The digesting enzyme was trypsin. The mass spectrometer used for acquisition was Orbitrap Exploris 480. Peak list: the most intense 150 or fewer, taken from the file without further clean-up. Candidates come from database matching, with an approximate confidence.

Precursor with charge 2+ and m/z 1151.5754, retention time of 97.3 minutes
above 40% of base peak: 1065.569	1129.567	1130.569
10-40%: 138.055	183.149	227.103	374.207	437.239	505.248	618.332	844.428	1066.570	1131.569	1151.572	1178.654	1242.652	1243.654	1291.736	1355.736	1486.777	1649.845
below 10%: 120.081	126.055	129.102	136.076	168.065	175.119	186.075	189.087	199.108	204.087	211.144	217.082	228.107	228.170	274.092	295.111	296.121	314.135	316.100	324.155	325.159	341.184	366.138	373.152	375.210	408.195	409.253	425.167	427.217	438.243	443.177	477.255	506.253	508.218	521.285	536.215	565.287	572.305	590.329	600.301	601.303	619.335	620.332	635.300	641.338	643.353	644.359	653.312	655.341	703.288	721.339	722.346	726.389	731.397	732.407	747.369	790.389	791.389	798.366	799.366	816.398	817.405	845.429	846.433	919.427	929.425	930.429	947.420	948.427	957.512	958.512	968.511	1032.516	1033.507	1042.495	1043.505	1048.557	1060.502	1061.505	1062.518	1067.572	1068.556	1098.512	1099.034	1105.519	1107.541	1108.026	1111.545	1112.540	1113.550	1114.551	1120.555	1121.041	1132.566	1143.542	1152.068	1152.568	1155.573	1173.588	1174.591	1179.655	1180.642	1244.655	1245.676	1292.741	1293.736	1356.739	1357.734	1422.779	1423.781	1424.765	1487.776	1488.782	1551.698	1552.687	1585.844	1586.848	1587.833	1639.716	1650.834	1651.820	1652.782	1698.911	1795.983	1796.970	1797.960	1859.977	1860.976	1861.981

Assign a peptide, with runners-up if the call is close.
SEPEPIYMLIPLEM[+15.9949]PSANVR 99%

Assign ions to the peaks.
y1 175.119, y6 643.353, y7 790.389, y8 919.427, y9 1032.516, y10 1129.567, y10++ 565.287, y11 1242.652, y12 1355.736, y13 1486.777, y14 1649.845, y16 1859.977, b2 217.082, b3 314.135, b4 443.177, b6 653.312, b8 947.420, b9 1060.502, b10 1173.588, y7-CH4SO 726.389, y9-CH4SO 968.511, y10-CH4SO 1065.569, y10-NH3 1112.540, y11-CH4SO 1178.654, y12-CH4SO 1291.736, y13-CH4SO 1422.779, y14-CH4SO 1585.844, y16-CH4SO 1795.983, b3-H2O 296.121, b4-H2O 425.167, b6-H2O 635.300, b7-H2O 798.366, b9-H2O 1042.495, b10-H2O 1155.573, a2 189.087, p++ 1151.572, internal PEP 324.155, internal PIY 374.207, internal IYM 408.195, internal PEPI 437.239, internal PIYM 505.248, internal PEPIY 600.301, internal PIYML 618.332, imm(Y) 136.076, internal PEP isotope 325.159, internal PIY isotope 375.210, internal PEPI isotope 438.243, internal PIYM isotope 506.253, internal PEPIY isotope 601.303, internal PIYML isotope 619.335, y6 isotope 644.359, y7 isotope 791.389, b7-H2O isotope 799.366, b8 isotope 948.427, b9-H2O isotope 1043.505, b9 isotope 1061.505, b9 2nd isotope 1062.518, y10-CH4SO isotope 1066.570, y10-CH4SO 2nd isotope 1067.572, y10-NH3 isotope 1113.550, y10-NH3 2nd isotope 1114.551, y10 isotope 1130.569, y10 2nd isotope 1131.569, y10 3rd isotope 1132.566, p++ isotope 1152.068, p++ 2nd isotope 1152.568, b10 isotope 1174.591, y11-CH4SO isotope 1179.655, y11 isotope 1243.654, y11 2nd isotope 1244.655, y12-CH4SO isotope 1292.741, y12-CH4SO 2nd isotope 1293.736, y12 isotope 1356.739, y12 2nd isotope 1357.734, y13-CH4SO isotope 1423.781, y13 isotope 1487.776, y13 2nd isotope 1488.782, y14-CH4SO isotope 1586.848, y16 isotope 1860.976, y16 2nd isotope 1861.981

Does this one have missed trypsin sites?
It has none.

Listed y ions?
y1, y6, y7, y8, y9, y10, y11, y12, y13, y14 and y16.

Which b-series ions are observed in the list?
b2, b3, b4, b6, b8, b9 and b10.

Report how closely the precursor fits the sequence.
Error -1.0 ppm vs. calculated m/z 1151.5765.